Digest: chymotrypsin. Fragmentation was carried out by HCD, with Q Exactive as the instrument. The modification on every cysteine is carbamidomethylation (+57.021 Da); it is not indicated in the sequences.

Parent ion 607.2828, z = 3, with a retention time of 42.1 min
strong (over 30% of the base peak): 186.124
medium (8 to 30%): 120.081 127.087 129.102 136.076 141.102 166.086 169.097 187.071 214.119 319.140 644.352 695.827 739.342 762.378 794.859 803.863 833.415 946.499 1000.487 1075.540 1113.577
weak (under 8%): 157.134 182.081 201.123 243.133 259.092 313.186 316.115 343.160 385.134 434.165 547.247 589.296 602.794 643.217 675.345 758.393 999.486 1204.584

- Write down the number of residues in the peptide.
  It contains 16 residues.

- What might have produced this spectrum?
  NVESGEEELASKLDHY (confidence 0.99)

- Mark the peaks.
  - 136.076: immonium Y
- 182.081: y1
- 186.124: a2
- 187.071: int(GE)
- 214.119: b2
- 243.133: int(EL)
- 259.092: int(EE)
- 316.115: int(GEE)
- 319.140: y2
- 343.160: b3
- 434.165: y3
- 547.247: y4
- 602.794: y10^2
- 675.345: y5
- 695.827: y12^2
- 739.342: y13^2
- 762.378: y6
- 794.859: y14-18^2
- 803.863: y14^2
- 833.415: y7
- 946.499: y8
- 1075.540: y9
- 1204.584: y10

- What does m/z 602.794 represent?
  The peak at m/z 602.794 comes from y10^2, that is, the last 10 residues (EELASKLDHY), charge 2+.